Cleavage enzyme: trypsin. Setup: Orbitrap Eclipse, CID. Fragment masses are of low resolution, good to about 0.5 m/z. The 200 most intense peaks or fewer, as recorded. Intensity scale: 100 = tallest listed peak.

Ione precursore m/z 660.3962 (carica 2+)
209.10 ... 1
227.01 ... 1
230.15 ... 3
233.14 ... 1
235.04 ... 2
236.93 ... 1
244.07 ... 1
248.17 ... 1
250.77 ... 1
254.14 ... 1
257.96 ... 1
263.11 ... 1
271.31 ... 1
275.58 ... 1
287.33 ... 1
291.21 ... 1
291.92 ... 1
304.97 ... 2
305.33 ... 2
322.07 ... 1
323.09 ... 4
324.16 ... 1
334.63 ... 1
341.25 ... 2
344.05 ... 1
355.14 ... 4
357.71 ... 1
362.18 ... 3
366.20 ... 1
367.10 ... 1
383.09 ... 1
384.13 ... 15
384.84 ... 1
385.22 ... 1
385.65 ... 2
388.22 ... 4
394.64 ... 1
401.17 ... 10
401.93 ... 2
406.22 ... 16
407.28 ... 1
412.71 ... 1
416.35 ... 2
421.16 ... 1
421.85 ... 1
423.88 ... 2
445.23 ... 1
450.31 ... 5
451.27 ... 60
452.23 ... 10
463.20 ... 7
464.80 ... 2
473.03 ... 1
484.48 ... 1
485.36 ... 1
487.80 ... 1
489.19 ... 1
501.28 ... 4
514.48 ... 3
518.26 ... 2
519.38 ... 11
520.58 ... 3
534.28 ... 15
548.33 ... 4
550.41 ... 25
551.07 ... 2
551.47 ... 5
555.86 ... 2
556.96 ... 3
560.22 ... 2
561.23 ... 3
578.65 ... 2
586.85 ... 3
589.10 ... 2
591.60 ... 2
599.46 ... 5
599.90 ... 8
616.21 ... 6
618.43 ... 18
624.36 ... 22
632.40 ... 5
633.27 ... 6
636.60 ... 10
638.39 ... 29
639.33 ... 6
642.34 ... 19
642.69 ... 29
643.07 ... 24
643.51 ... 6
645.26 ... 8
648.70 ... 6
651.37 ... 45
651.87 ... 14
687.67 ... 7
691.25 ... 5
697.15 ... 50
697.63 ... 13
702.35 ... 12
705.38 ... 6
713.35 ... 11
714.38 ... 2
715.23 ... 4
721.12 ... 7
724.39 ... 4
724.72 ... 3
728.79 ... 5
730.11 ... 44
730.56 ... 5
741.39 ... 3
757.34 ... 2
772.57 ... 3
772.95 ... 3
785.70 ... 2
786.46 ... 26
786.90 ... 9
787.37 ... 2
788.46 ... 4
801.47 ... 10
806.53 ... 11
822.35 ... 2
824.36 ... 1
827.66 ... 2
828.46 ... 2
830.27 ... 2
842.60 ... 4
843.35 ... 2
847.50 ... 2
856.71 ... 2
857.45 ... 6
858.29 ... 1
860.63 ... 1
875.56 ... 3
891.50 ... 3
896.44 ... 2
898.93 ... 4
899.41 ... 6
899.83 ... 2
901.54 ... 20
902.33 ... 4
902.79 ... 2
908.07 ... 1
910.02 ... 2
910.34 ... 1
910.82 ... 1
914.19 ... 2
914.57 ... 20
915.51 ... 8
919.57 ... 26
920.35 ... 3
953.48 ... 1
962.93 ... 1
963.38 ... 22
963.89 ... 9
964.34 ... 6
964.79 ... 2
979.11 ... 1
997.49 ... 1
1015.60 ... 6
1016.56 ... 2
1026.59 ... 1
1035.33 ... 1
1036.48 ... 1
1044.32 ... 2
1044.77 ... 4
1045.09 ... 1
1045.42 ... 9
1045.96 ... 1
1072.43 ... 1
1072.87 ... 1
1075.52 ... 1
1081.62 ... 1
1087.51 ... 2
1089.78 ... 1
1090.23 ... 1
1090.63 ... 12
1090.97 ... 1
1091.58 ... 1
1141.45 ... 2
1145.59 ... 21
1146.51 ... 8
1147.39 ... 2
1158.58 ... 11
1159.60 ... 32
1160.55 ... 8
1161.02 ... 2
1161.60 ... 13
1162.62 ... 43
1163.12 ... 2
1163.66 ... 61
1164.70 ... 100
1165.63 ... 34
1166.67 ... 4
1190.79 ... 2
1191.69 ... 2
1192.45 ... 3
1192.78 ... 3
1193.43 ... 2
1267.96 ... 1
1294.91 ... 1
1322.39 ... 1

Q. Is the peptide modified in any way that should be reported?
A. The answer is yes: a TMTpro tag on the N-terminus.

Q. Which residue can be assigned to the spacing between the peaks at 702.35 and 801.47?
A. The residue matching the gap of 99.12 is valine (V), residue mass 99.07.

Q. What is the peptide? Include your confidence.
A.
1. (+304.21)-TIVSTLPER [99%]

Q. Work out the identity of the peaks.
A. 651.37 (precursor-H2O++) | 919.57 (b6) | 1145.59 (b8) | 914.57 (y8) | 901.54 (b6-H2O) | 618.43 (b3) | 406.22 (b1) | 384.13 (y3-NH3) | 702.35 (y6) | 806.53 (b5) | 519.38 (b2) | 401.17 (y3) | 801.47 (y7) | 1146.51 (b8 isotope) | 915.51 (y8 isotope) | 705.38 (b4) | 788.46 (b5-H2O) | 501.28 (b2-H2O) | 520.58 (b2 isotope) | 407.28 (b1 isotope)

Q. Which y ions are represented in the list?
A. y3, y6, y7 and y8.

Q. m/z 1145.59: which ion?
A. m/z 1145.59 is due to b8, that is, the first 8 residues (TIVSTLPE), charge 1+.

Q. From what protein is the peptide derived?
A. Methylcrotonyl-CoA carboxylase carboxyl transferase subunit (KY5_2916, A0A291Q923), residues 264 to 272 (not unique: other genes encoding it, 1).

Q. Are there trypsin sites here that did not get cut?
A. None present.